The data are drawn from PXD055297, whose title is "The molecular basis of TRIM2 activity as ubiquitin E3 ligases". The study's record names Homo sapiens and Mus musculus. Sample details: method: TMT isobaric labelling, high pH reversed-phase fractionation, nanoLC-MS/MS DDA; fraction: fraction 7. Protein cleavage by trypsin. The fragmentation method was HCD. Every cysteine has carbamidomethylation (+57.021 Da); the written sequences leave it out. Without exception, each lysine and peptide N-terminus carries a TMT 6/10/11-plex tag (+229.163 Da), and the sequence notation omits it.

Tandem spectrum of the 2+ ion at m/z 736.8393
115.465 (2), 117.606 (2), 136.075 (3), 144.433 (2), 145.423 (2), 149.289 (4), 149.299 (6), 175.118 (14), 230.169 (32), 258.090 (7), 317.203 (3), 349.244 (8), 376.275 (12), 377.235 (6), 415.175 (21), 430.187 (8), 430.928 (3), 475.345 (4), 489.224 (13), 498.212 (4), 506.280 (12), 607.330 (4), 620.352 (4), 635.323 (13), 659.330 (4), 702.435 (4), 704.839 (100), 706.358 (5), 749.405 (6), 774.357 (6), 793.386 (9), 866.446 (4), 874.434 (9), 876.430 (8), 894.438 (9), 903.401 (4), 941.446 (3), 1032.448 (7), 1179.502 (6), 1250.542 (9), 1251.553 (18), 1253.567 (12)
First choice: FEEASTM(+15.99)PCR (high)
Modifications: oxidation on M7; Molecular formula: C58[13C]4H98N15[15N]O21S2; Theoretical neutral mass: 1471.6638 Da; Precursor error: +0.1 ppm; Share of listed intensity explained: 62%; Cleavages seen: 7 of 9; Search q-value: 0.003; Protein match: Transducin beta-like protein 2 (Tbl2, Q9R099); Location: 322-331; Species: Mus musculus; Stretches of unproven order: M7-C9
Peak assignments: 175.118 = y(1), 230.169 = cleaved tag, 349.244 = a(1), 377.235 = b(1), 415.175 = y(3)-NH3, 506.280 = b(2), 607.330 = a(3), 635.323 = b(3), 704.839 = parent-CH4SO(2+), 706.358 = b(4), 774.357 = y(7)-CH4SO, 793.386 = b(5), 866.446 = a(6), 876.430 = b(6)-H2O, 894.438 = b(6), 903.401 = y(8)-CH4SO